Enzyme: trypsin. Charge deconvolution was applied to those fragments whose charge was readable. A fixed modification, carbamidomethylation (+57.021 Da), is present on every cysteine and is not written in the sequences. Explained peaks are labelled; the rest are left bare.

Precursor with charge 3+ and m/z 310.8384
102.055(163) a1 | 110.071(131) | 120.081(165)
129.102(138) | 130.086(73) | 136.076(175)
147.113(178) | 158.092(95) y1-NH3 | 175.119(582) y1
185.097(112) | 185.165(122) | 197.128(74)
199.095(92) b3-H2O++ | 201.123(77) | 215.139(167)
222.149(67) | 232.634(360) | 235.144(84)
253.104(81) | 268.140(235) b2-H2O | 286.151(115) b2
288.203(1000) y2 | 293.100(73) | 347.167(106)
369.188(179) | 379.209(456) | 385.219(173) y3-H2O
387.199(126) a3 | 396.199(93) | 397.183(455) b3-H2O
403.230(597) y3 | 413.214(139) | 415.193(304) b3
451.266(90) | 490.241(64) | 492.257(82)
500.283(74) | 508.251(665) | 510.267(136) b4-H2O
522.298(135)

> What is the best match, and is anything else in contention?
ERELDLR
Certainty: near certain

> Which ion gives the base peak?
The ion at m/z 288.203 is y2, corresponding to the last 2 residues (LR), charge 1+.

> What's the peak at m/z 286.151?
Ion: b2. m/z: 286.151. Corresponds to the first 2 residues (ER), charge 1+.

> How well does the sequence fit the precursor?
Taking 310.8383 as the calculated m/z, the error equals +0.4 ppm.